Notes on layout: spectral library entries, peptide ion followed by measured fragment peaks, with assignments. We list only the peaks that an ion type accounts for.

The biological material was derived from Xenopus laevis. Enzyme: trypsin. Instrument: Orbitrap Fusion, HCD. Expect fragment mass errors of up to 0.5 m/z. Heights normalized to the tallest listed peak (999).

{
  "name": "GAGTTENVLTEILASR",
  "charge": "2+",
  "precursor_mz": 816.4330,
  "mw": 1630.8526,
  "peaks": [[129.0,291,"b2+"],[175.1,182,"y1+"],[262.2,136,"y2+"],[287.0,116,"b4+"],[333.2,232,"y3+"],[370.2,181,"b5-H2O+"],[446.3,226,"y4+"],[499.1,122,"b6-H2O+"],[559.3,199,"y5+"],[614.3,136,"b7-NH3+"],[688.4,227,"y6+"],[713.3,152,"b8-NH3+"],[789.4,823,"y7+"],[790.5,357,"y7+ isotope"],[902.5,999,"y8+"],[1001.5,392,"y9+"],[1002.5,203,"y9+ isotope"],[1115.6,526,"y10+"],[1116.7,408,"y10+ isotope"],[1244.7,217,"y11+"],[1345.6,337,"y12+"],[1346.6,260,"y12+ isotope"]]
}
Confidence: firm, 99%